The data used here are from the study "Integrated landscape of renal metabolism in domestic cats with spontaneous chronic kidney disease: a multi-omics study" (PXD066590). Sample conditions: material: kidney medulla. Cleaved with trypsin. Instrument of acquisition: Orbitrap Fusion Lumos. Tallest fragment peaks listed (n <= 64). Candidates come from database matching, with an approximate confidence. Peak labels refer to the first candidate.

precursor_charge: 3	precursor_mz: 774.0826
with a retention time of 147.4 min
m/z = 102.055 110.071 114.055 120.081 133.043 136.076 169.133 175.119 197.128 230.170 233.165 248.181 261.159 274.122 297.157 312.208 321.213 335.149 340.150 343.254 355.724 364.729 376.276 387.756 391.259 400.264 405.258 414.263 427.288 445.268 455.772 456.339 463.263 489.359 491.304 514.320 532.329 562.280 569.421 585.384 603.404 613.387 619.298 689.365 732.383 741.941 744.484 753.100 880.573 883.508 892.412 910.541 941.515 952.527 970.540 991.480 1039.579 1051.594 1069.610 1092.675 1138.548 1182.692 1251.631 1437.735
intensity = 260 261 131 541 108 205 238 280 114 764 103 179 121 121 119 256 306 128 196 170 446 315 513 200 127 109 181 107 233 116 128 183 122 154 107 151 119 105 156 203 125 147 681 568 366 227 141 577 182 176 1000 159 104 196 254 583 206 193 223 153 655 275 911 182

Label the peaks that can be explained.
y_1 (175.119), y_2 (335.149), y_4 (562.280), y_5 (619.298), y_6 (732.383), y_7 (892.412), y_8 (991.480), y_9 (1138.548), y_10 (1251.631), y_12 (1437.735), y_14²⁺ (941.515), y_16²⁺ (1039.579), b_1 (114.055), b_3 (340.150), b_6 (883.508), b_7 (970.540), b_8 (1069.610), b_9 (1182.692), b_7-H2O (952.527), b_8-H2O (1051.594), internal-PV-CO (169.133), internal-PV (197.128), internal-LF-CO (233.165), internal-LF (261.159), internal-C(+57.02)L (274.122), internal-SK(+229.16)S-H2O (514.320), internal-SK(+229.16)S (532.329), imm. E (102.055), imm. F (120.081), imm. C(cam) (133.043), whole tag (230.170)

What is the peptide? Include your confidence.
(+42.01)-AEPVSK(+229.16)SVLFVC(+57.02)LGNIC(+57.02)R
ID confidence: firm

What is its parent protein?
Low molecular weight phosphotyrosine protein phosphatase (A0ABI7VTE2), residues 128 to 145; it is shared, with other genes numbering 2.

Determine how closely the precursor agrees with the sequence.
Calculation gives m/z 774.0833, hence an error of -1.0 ppm.

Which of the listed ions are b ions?
b1, b3, b6, b7, b8 and b9.

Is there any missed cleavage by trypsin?
The sequence shows 1: after K6.